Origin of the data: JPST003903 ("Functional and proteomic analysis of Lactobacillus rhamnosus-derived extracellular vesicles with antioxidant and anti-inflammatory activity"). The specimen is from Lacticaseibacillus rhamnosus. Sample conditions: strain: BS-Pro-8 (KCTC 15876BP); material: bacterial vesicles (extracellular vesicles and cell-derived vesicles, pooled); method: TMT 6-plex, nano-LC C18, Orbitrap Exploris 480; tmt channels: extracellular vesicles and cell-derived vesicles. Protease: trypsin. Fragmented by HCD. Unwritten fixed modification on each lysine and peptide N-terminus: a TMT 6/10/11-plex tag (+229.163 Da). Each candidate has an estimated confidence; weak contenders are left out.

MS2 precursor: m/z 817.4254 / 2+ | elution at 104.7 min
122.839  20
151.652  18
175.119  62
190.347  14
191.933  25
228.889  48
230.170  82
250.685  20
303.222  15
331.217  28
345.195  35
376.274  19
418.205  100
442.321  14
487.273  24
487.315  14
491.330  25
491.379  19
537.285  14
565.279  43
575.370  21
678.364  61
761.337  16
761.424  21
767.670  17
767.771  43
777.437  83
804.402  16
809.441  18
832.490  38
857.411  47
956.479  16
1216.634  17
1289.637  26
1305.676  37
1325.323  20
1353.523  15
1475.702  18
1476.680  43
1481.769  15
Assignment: N(+0.98)GYIVPGLGDAGDR
Match confidence: probable
Modifications: deamidation on N1; Formula: C68[13C]4H113N18[15N]O24; Calculated mass: 1632.8310 Da; Error: +3.2 ppm; Source protein: Uracil phosphoribosyltransferase (upp, A0A508Z891); Residues whose order the peaks leave open: G2-Y3, P6-D10, A11-D13
Annotation: 175.119 [y1], 418.205 [y4], 857.411 [y9], 956.479 [y10], 1289.637 [y13], 345.195 [b1], 565.279 [b3], 678.364 [b4], 777.437 [b5], 1216.634 [b10], 537.285 [a3], 230.170 [intact tag]